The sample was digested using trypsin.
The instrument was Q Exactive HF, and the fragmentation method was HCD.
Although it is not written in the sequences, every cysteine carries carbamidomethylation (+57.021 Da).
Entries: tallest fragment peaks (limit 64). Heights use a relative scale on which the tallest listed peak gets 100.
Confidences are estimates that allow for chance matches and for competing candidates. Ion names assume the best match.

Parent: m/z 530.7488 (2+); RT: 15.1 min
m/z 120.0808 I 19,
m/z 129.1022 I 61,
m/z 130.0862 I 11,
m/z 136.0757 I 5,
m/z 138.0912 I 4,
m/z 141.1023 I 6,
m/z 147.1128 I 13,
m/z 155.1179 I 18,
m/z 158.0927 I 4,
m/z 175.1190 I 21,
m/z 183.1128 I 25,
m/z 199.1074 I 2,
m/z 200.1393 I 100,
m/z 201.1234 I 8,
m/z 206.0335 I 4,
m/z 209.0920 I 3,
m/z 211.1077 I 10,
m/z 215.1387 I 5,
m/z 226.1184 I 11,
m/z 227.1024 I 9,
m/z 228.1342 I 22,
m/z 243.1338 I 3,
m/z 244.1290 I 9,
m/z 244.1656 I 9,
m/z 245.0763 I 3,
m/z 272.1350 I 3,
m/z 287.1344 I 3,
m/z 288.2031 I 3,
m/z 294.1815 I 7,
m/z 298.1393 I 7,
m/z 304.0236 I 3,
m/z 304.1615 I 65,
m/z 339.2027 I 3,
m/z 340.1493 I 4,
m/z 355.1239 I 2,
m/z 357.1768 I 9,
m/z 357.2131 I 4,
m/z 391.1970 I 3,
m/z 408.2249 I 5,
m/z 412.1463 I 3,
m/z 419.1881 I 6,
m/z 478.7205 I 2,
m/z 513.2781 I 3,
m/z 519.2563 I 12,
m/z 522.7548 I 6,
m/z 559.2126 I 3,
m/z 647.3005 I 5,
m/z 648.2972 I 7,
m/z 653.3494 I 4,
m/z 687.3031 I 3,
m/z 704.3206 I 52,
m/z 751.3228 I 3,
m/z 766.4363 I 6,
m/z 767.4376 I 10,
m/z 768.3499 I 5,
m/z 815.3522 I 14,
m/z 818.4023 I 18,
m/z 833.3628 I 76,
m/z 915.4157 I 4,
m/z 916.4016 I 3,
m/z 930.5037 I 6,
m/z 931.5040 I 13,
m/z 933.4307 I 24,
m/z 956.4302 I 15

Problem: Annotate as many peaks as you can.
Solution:
y1-NH3 158.0927
y1 175.1190
a2 200.1393
b2-NH3 211.1077
int LE-CO 215.1387
b2 228.1342
int LE 243.1338
int DE 245.0763
y2-NH3 287.1344
y2 304.1615
b3-NH3 340.1493
b3 357.1768
y3 419.1881
y5 647.3005
y6 704.3206
y7-H2O 815.3522
y7 833.3628

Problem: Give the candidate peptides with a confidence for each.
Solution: NLEGDLDER
Confidence in the match: near certain, 99%

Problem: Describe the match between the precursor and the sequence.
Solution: The error is -0.2 ppm, given a calculated m/z of 530.7489.

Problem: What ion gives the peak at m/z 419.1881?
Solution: m/z 419.1881 is assigned as y3, that is, the last 3 residues (DER), charge 1+.

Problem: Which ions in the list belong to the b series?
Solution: b2 and b3.